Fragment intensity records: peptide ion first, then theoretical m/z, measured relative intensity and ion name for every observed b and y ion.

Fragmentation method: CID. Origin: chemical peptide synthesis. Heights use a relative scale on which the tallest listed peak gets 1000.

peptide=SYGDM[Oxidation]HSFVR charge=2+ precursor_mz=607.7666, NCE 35
175.119 = 27 (y1); 251.103 = 69 (b2)
274.187 = 50 (y2); 308.124 = 21 (b3)
323.177 = 13 (y5 2+); 354.126 = 4 (b6 2+)
396.695 = 147 (y6 2+); 421.256 = 138 (y3)
423.151 = 87 (b4); 454.208 = 72 (y7 2+)
471.177 = 9 (b8 2+); 482.719 = 1000 (y8 2+)
508.288 = 316 (y4); 520.711 = 7 (b9 2+)
564.251 = 207 (y9 2+); 570.186 = 40 (b5)
645.347 = 246 (y5); 707.245 = 108 (b6)
792.382 = 165 (y6); 794.277 = 67 (b7)
907.409 = 43 (y7); 941.346 = 37 (b8)
964.431 = 311 (y8); 1040.414 = 121 (b9)
1127.494 = 1 (y9)

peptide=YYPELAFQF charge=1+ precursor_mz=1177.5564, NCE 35
424.187 = 9 (b3); 441.213 = 15 (y3)
512.250 = 4 (y4); 553.229 = 24 (b4)
625.334 = 51 (y5); 666.313 = 95 (b5)
737.350 = 347 (b6); 754.377 = 11 (y6)
851.430 = 1000 (y7); 884.419 = 487 (b7)
1012.477 = 601 (b8); 1014.493 = 6 (y8)

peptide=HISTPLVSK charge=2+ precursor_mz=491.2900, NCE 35
147.113 = 12 (y1); 220.119 = 1 (b4 2+)
234.145 = 114 (y2); 251.150 = 404 (b2)
268.645 = 8 (b5 2+); 272.179 = 4 (y5 2+)
322.703 = 1 (y6 2+); 325.187 = 4 (b6 2+)
333.213 = 37 (y3); 338.182 = 11 (b3)
366.219 = 2 (y7 2+); 374.721 = 13 (b7 2+)
418.237 = 12 (b8 2+); 439.230 = 21 (b4)
446.297 = 8 (y4); 536.283 = 2 (b5)
543.350 = 60 (y5); 644.398 = 39 (y6)
649.367 = 59 (b6); 731.430 = 1000 (y7)
748.435 = 87 (b7); 835.467 = 32 (b8)
844.514 = 187 (y8)

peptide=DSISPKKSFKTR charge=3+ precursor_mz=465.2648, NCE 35
175.119 = 141 (y1); 203.066 = 59 (b2)
276.167 = 76 (y2); 276.169 = 76 (y4 2+)
316.150 = 62 (b3); 319.685 = 53 (y5 2+)
378.716 = 43 (b7 2+); 383.732 = 71 (y6 2+)
403.182 = 80 (b4); 404.262 = 117 (y3)
422.232 = 134 (b8 2+); 447.780 = 534 (y7 2+)
496.306 = 331 (y8 2+); 500.235 = 106 (b5)
539.822 = 1000 (y9 2+); 551.330 = 248 (y4)
559.814 = 520 (b10 2+); 596.364 = 588 (y10 2+)
610.338 = 125 (b11 2+); 628.330 = 46 (b6)
638.362 = 83 (y5); 639.880 = 57 (y11 2+)
756.425 = 68 (b7); 766.457 = 51 (y6)
843.457 = 20 (b8)

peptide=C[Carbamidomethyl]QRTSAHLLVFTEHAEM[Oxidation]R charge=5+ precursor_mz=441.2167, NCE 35
175.119 = 20 (y1); 223.102 = 29 (b3 2+)
226.102 = 14 (y3 2+); 263.450 = 19 (y6 3+)
273.626 = 18 (b4 2+); 281.129 = 28 (b7 3+)
289.096 = 16 (b2); 297.133 = 10 (y7 3+)
317.142 = 12 (b5 2+); 318.824 = 81 (b8 3+)
322.154 = 85 (y2); 330.150 = 103 (y5 2+)
346.155 = 68 (y8 3+); 352.661 = 16 (b6 2+)
356.519 = 172 (b9 3+); 379.178 = 73 (y9 3+)
389.541 = 127 (b10 3+); 394.671 = 49 (y6 2+)
421.190 = 1000 (b7 2+); 445.195 = 39 (y7 2+)
445.198 = 39 (b3); 451.197 = 53 (y3)
454.568 = 13 (y11 3+); 472.247 = 22 (b12 3+)
477.732 = 848 (b8 2+); 515.261 = 48 (b13 3+)
518.729 = 829 (y8 2+); 522.234 = 118 (y4)
534.274 = 413 (b9 2+); 546.245 = 43 (b4)
552.944 = 132 (y14 3+); 568.264 = 670 (y9 2+)
583.809 = 153 (b10 2+); 624.806 = 229 (y10 2+)
627.641 = 8 (b16 3+); 633.277 = 21 (b5)
638.660 = 24 (y16 3+); 657.343 = 33 (b11 2+)
659.293 = 49 (y5); 676.652 = 3 (b17 3+)
681.346 = 34 (y17 3+); 681.348 = 34 (y11 2+)
704.314 = 42 (b6); 772.388 = 4 (b13 2+)
785.396 = 10 (y13 2+); 788.336 = 15 (y6)
841.373 = 11 (b7); 879.436 = 1 (y15 2+)
889.383 = 11 (y7); 954.457 = 1 (b8)
1036.452 = 4 (y8)

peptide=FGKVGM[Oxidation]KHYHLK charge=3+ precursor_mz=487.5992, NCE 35
147.113 = 39 (y1); 167.100 = 1 (b3 2+)
199.132 = 4 (y3 2+); 205.097 = 33 (b2)
245.145 = 2 (b5 2+); 260.197 = 65 (y2)
280.663 = 2 (y4 2+); 318.662 = 4 (b6 2+)
333.192 = 73 (b3); 349.193 = 444 (y5 2+)
382.710 = 103 (b7 2+); 397.256 = 43 (y3)
432.261 = 151 (b4); 451.239 = 36 (b8 2+)
489.282 = 1 (b5); 515.269 = 125 (y8 2+)
532.771 = 145 (b9 2+); 560.319 = 263 (y4)
564.803 = 268 (y9 2+); 601.300 = 166 (b10 2+)
628.850 = 203 (y10 2+); 636.317 = 65 (b6)
657.361 = 1000 (y11 2+); 657.842 = 1000 (b11 2+)
697.378 = 198 (y5); 764.412 = 168 (b7)
825.473 = 13 (y6); 901.471 = 10 (b8)
1029.530 = 5 (y8); 1064.535 = 7 (b9)
1128.598 = 2 (y9)

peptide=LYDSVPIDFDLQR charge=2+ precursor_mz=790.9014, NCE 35
277.155 = 7 (b2); 303.178 = 9 (y2)
392.182 = 44 (b3); 397.196 = 24 (y6 2+)
416.262 = 17 (y3); 453.738 = 1 (y7 2+)
479.214 = 19 (b4); 502.264 = 15 (y8 2+)
531.289 = 18 (y4); 578.282 = 214 (b5)
595.314 = 2 (y10 2+); 652.828 = 10 (y11 2+)
675.335 = 5 (b6); 678.357 = 26 (y5)
734.359 = 3 (y12 2+); 903.446 = 10 (b8)
906.468 = 7 (y7); 1003.521 = 1000 (y8)
1050.514 = 5 (b9); 1102.589 = 18 (y9)
1165.541 = 6 (b10); 1189.621 = 18 (y10)
1278.625 = 2 (b11); 1304.648 = 19 (y11)
1406.684 = 2 (b12)

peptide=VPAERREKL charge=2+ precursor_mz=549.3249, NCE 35
197.128 = 25 (b2); 260.197 = 12 (y2)
268.166 = 3 (b3); 277.158 = 3 (b5 2+)
351.224 = 185 (y5 2+); 355.209 = 30 (b6 2+)
389.239 = 12 (y3); 397.208 = 82 (b4)
415.746 = 12 (y6 2+); 419.730 = 184 (b7 2+)
451.264 = 4 (y7 2+); 483.778 = 1000 (b8 2+)
499.791 = 107 (y8 2+); 553.309 = 2 (b5)
701.442 = 111 (y5); 709.410 = 27 (b6)
830.484 = 6 (y6); 838.453 = 3 (b7)
901.521 = 4 (y7)

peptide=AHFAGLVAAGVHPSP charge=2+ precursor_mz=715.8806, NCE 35
203.103 = 3 (y2); 209.103 = 180 (b2)
300.155 = 191 (y3); 356.172 = 520 (b3)
368.193 = 7 (y8 2+); 384.214 = 151 (b8 2+)
427.209 = 244 (b4); 437.214 = 267 (y4)
448.243 = 2 (b10 2+); 474.269 = 2 (y10 2+)
484.230 = 132 (b5); 536.283 = 71 (y5)
538.298 = 4 (y12 2+); 566.307 = 112 (b12 2+)
593.304 = 657 (y6); 597.314 = 729 (b6)
611.833 = 15 (y13 2+); 614.833 = 40 (b13 2+)
658.349 = 868 (b14 2+); 664.341 = 594 (y7)
680.362 = 177 (y14 2+); 696.383 = 875 (b7)
735.378 = 890 (y8); 767.420 = 591 (b8)
834.447 = 789 (y9); 838.457 = 753 (b9)
895.478 = 166 (b10); 947.531 = 197 (y10)
994.547 = 653 (b11); 1004.552 = 800 (y11)
1075.589 = 728 (y12); 1131.606 = 593 (b12)
1222.658 = 1000 (y13); 1228.659 = 1 (b13)
1315.691 = 7 (b14)